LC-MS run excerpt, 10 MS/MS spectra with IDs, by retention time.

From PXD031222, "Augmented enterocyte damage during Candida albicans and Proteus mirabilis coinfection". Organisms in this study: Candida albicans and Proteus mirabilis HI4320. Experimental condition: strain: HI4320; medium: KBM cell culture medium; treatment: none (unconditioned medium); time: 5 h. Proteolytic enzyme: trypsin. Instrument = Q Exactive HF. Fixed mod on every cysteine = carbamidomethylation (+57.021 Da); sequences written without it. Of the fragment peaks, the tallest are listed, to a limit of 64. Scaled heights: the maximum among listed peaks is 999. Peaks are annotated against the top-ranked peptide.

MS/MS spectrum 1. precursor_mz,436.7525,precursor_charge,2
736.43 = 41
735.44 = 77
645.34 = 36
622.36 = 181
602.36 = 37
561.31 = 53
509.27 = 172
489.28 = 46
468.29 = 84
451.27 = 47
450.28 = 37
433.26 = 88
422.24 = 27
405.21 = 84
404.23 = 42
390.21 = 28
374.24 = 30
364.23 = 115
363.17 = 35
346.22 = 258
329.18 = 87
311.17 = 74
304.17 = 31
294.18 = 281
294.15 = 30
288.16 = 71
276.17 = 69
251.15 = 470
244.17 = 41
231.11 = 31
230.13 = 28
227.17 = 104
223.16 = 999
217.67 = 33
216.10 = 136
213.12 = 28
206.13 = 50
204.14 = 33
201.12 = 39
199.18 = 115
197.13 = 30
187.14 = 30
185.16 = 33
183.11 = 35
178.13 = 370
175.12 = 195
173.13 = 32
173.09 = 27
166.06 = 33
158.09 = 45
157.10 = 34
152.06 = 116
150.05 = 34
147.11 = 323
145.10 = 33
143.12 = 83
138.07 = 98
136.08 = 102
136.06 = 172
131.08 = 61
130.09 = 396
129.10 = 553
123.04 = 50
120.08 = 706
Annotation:
147.11: y1
294.18: y2
422.24: y3
509.27: y4
622.36: y5
735.44: y6
251.15: b2
364.23: b3
451.27: b4
129.10: y1-H2O
130.09: y1-NH3
276.17: y2-H2O
404.23: y3-H2O
405.21: y3-NH3
346.22: b3-H2O
433.26: b4-H2O
561.31: b5-H2O
223.16: a2
173.13: internal LS-CO
183.11: internal LS-H2O
199.18: internal IL-CO
201.12: internal LS
216.10: internal SQ
227.17: internal IL
311.17: internal LSQ-H2O
329.18: internal LSQ
363.17: internal SQF
120.08: Imm-F
Leading candidate: HILSQFK [secure]

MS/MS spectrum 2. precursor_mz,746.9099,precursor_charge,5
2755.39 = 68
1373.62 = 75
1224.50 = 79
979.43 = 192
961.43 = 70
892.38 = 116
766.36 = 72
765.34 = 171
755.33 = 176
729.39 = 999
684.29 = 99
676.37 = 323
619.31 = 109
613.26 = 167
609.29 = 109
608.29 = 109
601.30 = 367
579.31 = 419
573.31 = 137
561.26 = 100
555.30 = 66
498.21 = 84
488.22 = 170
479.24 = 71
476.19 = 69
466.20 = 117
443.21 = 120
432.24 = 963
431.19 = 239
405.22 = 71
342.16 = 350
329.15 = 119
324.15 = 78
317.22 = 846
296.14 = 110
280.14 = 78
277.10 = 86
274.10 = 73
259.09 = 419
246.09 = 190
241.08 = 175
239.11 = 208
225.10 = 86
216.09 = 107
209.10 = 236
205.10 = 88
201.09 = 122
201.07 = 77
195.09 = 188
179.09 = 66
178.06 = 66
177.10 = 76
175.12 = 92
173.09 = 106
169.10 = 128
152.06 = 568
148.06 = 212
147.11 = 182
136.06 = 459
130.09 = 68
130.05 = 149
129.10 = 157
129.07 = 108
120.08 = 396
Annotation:
148.06: y1
277.10: y2
476.19: y5
613.26: y6
684.29: y7
755.33: y8
892.38: y9
979.43: y10
1224.50: y12
205.10: b2
342.16: b3
443.21: b4
765.34: b8
130.05: y1-H2O
259.09: y2-H2O
961.43: y10-H2O
324.15: b3-H2O
177.10: a2
274.10: internal SDA
280.14: internal HAA
296.14: internal GHT
329.15: internal AGAE
120.08: Imm-F
Leading candidate: FGHTGHGAHTGSNQTEHSDATMNMNMSHAAHAGAEE [probable]

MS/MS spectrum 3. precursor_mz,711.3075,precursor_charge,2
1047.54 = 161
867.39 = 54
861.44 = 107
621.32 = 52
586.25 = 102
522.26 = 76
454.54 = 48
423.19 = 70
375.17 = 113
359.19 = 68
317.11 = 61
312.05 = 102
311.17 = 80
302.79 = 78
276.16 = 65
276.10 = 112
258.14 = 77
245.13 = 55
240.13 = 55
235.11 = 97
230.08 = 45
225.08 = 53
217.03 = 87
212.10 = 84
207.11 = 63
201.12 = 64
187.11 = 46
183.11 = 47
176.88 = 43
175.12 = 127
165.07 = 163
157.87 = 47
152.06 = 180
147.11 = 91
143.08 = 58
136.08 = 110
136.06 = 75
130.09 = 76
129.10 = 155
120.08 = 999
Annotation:
147.11: y1
276.16: y2
423.19: y3
586.25: y4
143.08: b2
129.10: y1-H2O
130.09: y1-NH3
258.14: y2-H2O
359.19: y3-CH4SO
522.26: y4-CH4SO
621.32: y5-CH4SO
317.11: internal SND
120.08: Imm-F
136.08: Imm-Y
Leading candidate: AAFSNDMVYM[Oxidation]EK [probable]

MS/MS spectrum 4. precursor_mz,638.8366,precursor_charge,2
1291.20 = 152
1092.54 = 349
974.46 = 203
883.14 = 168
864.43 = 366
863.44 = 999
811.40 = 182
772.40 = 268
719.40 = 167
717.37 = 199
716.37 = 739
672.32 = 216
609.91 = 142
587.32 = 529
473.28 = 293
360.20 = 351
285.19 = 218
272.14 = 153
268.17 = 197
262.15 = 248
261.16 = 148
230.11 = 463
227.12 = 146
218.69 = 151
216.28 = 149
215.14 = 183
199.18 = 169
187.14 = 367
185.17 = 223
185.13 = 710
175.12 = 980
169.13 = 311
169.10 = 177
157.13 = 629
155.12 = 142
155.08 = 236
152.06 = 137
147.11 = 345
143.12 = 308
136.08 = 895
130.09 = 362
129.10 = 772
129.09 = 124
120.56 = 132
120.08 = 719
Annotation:
175.12: y1
360.20: y3
473.28: y4
587.32: y5
716.37: y6
863.44: y7
1092.54: y9
185.13: b2
272.14: y2-NH3
974.46: y8-NH3
268.17: b3-H2O
672.32: b6-H2O
157.13: a2
230.11: internal TQ
120.08: Imm-F
Leading candidate: LATQFENLANR [secure]

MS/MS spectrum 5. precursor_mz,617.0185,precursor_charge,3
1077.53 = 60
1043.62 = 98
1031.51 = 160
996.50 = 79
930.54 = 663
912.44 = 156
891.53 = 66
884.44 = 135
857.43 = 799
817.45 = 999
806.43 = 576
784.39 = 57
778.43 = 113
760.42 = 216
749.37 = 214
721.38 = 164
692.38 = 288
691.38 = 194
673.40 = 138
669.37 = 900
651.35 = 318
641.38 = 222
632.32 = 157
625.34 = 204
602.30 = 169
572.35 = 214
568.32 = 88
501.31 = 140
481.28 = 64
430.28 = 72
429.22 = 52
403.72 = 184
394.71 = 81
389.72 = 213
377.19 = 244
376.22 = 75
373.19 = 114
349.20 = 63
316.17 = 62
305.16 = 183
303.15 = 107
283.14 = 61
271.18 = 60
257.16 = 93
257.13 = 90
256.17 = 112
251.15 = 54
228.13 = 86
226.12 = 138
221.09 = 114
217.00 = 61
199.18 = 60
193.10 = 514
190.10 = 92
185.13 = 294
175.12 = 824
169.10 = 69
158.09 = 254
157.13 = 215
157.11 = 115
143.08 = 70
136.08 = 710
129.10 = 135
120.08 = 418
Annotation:
175.12: y1
430.28: y4
501.31: y5
572.35: y6
673.40: y7
817.45: y9
930.54: y10
1043.62: y11
481.28: b4
568.32: b5
669.37: b6
806.43: b7
403.72: b7++
157.11: y1-H2O
158.09: y1-NH3
257.16: y2-NH3
651.35: b6-H2O
394.71: b7-H2O++
778.43: a7
143.08: internal AA
228.13: internal NI
251.15: internal HL
256.17: internal GVV
Leading candidate: RPNISTHLLGSTAAGVVR [secure]

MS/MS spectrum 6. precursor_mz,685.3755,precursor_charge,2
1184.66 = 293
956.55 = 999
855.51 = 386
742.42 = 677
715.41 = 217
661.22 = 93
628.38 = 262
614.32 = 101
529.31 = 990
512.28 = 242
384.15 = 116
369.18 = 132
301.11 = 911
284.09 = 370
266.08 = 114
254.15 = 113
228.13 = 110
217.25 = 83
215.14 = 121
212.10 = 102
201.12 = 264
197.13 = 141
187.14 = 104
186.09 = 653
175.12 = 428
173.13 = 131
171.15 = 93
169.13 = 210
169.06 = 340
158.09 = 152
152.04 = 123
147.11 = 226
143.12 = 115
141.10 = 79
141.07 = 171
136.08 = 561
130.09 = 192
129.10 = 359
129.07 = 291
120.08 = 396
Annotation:
175.12: y1
529.31: y5
628.38: y6
742.42: y7
855.51: y8
956.55: y9
1184.66: y11
186.09: b2
301.11: b3
512.28: y5-NH3
169.06: b2-NH3
284.09: b3-NH3
158.09: a2
169.13: internal VP-CO
187.14: internal IT-CO
197.13: internal VP
215.14: internal IT
228.13: internal IN
254.15: internal PVG
Leading candidate: GQDITINVPVGTR [secure]

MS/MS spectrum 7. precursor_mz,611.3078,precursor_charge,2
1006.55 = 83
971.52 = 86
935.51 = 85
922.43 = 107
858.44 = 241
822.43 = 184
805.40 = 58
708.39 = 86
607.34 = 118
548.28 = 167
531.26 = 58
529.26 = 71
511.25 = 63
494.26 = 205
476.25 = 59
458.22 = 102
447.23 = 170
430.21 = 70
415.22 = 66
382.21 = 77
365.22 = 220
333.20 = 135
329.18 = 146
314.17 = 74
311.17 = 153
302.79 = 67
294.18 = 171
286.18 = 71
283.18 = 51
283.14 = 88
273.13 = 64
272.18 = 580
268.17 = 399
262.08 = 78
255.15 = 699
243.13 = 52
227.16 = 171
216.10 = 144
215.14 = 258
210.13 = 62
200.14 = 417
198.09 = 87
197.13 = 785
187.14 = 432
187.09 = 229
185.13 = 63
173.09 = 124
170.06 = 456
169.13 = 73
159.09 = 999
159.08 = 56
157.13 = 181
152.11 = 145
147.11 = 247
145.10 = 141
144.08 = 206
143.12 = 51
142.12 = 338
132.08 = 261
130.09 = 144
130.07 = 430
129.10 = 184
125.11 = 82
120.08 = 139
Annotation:
147.11: y1
333.20: y2
447.23: y3
548.28: y4
922.43: y8
129.10: y1-H2O
130.09: y1-NH3
430.21: y3-NH3
531.26: y4-NH3
858.44: y8-CH4SO
272.18: a2
262.08: internal GGM[Oxidation]
311.17: internal LTN-H2O
329.18: internal LTN
159.09: Imm-W
Leading candidate: WLGGM[Oxidation]LTNWK [secure]
Looks chimeric with: LTALNTIEAFK (2+, m/z 610.85): b2 215.14, b3 286.18, y2 294.18, y3 365.22, y4 494.26, y5 607.34, y6 708.39, y8 935.51, y9 1006.55

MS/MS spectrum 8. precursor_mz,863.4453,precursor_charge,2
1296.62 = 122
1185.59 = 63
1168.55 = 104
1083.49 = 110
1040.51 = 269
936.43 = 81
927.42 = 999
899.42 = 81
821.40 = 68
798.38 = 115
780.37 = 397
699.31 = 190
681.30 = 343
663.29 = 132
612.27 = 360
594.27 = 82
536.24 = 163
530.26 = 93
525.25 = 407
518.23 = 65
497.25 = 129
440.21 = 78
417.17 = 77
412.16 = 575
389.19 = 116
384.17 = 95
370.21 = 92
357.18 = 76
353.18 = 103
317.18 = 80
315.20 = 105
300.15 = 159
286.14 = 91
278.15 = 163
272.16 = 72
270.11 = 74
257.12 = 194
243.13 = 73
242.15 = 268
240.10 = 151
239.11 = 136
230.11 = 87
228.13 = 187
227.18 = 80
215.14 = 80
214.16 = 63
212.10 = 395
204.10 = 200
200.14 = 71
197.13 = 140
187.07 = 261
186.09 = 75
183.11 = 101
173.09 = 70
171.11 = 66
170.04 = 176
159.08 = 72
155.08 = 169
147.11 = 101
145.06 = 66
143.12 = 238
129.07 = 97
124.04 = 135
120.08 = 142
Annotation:
204.10: y2
317.18: y3
412.16: b3
525.25: b4
612.27: b5
699.31: b6
798.38: b7
927.42: b8
1040.51: b9
1168.55: b10
1296.62: b11
186.09: y2-H2O
187.07: y2-NH3
300.15: y3-NH3
594.27: b5-H2O
681.30: b6-H2O
780.37: b7-H2O
384.17: a3
497.25: a4
899.42: a8
200.14: internal LN-CO
214.16: internal IQ-CO
215.14: internal EI-CO
227.18: internal IL
228.13: internal LN
242.15: internal IQ
243.13: internal EI
257.12: internal QQ
370.21: internal IQQ
Leading candidate: [Gln->pyro-Glu]-QYHLSSVEIQQILNA [secure]
Looks chimeric with: ATGIDALFDATIEEMK (2+, m/z 862.92): y1 147.11, b2 173.09, b3 230.11, y2 278.15, y4 536.24, y7 821.40, y8 936.43

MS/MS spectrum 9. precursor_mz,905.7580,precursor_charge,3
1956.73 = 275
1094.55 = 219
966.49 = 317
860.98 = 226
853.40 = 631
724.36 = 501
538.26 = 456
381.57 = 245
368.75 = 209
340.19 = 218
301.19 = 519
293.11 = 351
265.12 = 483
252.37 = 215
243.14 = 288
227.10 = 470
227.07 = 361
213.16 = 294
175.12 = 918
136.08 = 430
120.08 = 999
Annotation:
175.12: y1
538.26: y4
724.36: y6
853.40: y7
966.49: y8
1094.55: y9
293.11: b2
265.12: a2
227.10: internal EP
243.14: internal EI
340.19: internal PEI
120.08: Imm-F
136.08: Imm-Y
Leading candidate: YEEPEIELGGFIEDQIESVTFDR [probable]

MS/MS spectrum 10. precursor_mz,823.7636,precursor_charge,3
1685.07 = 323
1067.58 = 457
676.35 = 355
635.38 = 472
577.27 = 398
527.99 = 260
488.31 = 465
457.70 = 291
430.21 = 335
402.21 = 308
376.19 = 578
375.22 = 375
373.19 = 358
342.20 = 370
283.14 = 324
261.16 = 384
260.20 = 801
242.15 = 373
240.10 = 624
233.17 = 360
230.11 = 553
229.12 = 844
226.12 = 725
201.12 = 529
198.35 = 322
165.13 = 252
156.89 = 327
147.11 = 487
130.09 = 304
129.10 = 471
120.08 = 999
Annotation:
147.11: y1
260.20: y2
375.22: y3
488.31: y4
635.38: y5
1067.58: y9
430.21: b4
577.27: b5
676.35: b6
129.10: y1-H2O
130.09: y1-NH3
402.21: a4
283.14: internal GPQ
342.20: internal LDL
373.19: internal PQF
376.19: internal FDI
120.08: Imm-F
Leading candidate: FGPQFVTQLQQQGFDIFLDLK [probable]